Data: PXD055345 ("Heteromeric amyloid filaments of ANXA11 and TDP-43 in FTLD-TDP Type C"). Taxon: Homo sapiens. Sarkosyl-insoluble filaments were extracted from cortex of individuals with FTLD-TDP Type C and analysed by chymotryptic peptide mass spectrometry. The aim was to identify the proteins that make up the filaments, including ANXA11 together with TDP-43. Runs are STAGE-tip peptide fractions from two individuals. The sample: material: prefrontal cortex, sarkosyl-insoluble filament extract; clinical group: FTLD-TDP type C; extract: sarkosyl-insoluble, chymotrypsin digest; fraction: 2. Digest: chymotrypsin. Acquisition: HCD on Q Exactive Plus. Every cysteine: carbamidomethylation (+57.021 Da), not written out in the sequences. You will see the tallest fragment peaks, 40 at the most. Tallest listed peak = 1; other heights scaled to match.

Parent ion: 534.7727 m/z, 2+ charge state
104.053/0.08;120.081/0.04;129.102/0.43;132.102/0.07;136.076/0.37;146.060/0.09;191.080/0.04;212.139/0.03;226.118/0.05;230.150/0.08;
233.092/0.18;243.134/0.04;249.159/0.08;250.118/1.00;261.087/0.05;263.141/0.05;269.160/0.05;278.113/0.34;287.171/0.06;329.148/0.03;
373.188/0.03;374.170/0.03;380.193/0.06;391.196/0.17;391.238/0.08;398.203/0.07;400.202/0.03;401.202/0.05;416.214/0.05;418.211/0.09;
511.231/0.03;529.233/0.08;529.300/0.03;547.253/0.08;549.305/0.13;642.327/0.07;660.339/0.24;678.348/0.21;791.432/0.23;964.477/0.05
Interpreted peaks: {"y1": 132.102, "y2": 263.141, "y3": 391.238, "y5": 549.305, "y6": 678.348, "y7": 791.432, "b2": 278.113, "b3": 391.196, "y6-H2O": 660.339, "b2-NH3": 261.087, "b3-H2O": 373.188, "b3-NH3": 374.170, "a2": 250.118, "internal-TK-H2O": 212.139, "internal-TK": 230.150, "internal-IE": 243.134, "internal-GTK-H2O": 269.160, "internal-GTK": 287.171, "internal-IEGT": 401.202, "internal-EGTK": 416.214, "internal-GTKM": 418.211, "Imm-M": 104.053, "Imm-Y": 136.076}
Possible identities:
#1 NYIEGTKML (confident)
Molecular formula: C47H77N11O15S | Precursor mass error: -1.2 ppm | Share of listed intensity explained: 71% | Bonds covered: 6 of 8 | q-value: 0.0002 | Source protein: Cytosolic non-specific dipeptidase (CNDP2, Q96KP4) | Location: 455-463 | Species: Homo sapiens | Precursor neutral mass: 1067.531 Da